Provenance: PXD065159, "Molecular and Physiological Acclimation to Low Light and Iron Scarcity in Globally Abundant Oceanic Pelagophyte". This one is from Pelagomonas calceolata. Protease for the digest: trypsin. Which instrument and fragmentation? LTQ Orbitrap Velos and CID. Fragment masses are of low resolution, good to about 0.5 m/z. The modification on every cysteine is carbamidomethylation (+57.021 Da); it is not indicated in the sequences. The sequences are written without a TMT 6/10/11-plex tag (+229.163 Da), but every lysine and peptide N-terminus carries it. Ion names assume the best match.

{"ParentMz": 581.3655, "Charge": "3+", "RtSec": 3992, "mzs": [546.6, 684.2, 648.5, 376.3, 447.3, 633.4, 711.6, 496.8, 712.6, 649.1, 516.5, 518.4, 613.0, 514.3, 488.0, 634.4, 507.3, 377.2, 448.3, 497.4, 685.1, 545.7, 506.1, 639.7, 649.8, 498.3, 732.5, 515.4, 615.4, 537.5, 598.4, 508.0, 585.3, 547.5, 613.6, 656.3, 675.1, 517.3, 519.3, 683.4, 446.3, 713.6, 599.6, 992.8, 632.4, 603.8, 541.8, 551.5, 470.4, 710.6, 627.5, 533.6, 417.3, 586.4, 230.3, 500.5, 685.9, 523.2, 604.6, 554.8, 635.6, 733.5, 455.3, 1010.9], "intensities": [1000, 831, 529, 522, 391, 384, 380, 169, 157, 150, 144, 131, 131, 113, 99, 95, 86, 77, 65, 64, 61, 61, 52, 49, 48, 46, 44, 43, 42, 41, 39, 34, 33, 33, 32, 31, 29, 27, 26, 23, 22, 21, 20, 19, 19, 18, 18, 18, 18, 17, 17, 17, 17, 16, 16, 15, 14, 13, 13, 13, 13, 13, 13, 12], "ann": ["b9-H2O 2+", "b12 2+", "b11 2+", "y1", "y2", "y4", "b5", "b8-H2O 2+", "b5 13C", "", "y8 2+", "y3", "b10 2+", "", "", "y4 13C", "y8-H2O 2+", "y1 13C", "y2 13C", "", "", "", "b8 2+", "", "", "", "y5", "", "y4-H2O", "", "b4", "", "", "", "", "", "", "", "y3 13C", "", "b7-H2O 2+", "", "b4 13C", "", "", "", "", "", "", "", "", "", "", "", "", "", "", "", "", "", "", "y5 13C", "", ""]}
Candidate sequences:
1. IAALLPTTVDAAK (confident, 99%)
Mods: only the fixed ones; Calculated mass: 1741.0755 Da; Precursor mass error: -0.5 ppm; Matched intensity: 80%; Backbone bonds with an ion: 7 of 12; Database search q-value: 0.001; Measured neutral mass: 1741.075 Da; Order not fixed by the main ion series: I1-L4, P6-T8